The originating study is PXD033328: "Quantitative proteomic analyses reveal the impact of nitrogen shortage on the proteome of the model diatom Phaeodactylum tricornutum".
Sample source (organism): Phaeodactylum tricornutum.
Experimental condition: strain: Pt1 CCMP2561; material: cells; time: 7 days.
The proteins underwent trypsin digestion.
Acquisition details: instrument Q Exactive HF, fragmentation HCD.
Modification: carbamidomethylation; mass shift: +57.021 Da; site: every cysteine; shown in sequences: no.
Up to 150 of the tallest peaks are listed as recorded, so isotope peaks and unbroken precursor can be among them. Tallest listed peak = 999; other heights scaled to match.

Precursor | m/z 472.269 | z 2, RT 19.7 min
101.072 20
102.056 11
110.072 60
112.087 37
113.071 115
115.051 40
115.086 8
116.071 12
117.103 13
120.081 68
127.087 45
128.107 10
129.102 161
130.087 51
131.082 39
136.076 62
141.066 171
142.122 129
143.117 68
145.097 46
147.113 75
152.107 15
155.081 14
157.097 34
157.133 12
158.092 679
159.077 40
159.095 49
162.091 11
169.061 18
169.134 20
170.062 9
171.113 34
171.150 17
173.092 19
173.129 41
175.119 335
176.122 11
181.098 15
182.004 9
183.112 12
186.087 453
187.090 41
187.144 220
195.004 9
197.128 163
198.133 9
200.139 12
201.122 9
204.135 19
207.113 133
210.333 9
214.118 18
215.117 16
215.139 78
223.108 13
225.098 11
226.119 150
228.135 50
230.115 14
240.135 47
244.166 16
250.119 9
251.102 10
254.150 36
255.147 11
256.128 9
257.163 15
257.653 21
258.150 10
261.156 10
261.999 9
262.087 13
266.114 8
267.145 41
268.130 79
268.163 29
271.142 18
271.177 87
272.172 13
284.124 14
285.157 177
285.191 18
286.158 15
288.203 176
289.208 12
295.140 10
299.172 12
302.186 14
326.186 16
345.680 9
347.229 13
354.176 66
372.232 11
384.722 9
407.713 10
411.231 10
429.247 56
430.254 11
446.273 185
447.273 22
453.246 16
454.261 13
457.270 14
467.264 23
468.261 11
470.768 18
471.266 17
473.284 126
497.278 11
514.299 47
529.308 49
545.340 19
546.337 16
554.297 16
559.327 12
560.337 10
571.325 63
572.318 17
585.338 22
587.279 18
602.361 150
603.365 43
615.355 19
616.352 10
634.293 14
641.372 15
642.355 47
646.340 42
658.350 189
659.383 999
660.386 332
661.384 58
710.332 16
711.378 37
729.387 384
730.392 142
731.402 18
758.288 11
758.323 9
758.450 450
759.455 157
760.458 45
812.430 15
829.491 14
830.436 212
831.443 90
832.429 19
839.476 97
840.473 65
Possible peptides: {"NAVGGVGTIR": "very strong"}
PTMs: none | Formula: C39H70N14O13 | Calculated monoisotopic mass: 942.5247 Da | Bond coverage: 8 of 9 | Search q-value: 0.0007 | Protein: Chalcone isomerase domain-containing protein (PHATRDRAFT_48449, B7G763) | Residues: 211-220 | Stretches of unproven order: G7-T8
Ions assigned: 175.119 y1; 288.203 y2; 446.273 y4; 545.340 y5; 602.361 y6; 659.383 y7; 758.450 y8; 829.491 y9; 186.087 b2; 285.157 b3; 271.177 y2-NH3; 429.247 y4-NH3; 585.338 y6-NH3; 641.372 y7-H2O; 642.355 y7-NH3; 169.061 b2-NH3; 267.145 b3-H2O; 268.130 b3-NH3; 158.092 a2; 257.163 a3; 115.051 internal GG; 129.102 internal VG-CO; 131.082 internal GT-CO; 141.066 internal GT-H2O; 143.117 internal AV-CO; 157.097 internal VG; 159.077 internal GT; 171.113 internal AV; 187.144 internal TI-CO; 197.128 internal TI-H2O; 214.118 internal VGG; 215.139 internal TI; 228.135 internal AVG; 271.142 internal GGVG; 112.087 imm. R-NH3; 159.095 a2 isotope; 176.122 y1 isotope; 187.090 b2 isotope; 198.133 internal TI-H2O isotope; 286.158 b3 isotope; 289.208 y2 isotope; 430.254 y4-NH3 isotope; 447.273 y4 isotope; 603.365 y6 isotope; 660.386 y7 isotope; 661.384 y7 2nd isotope; 759.455 y8 isotope; 760.458 y8 2nd isotope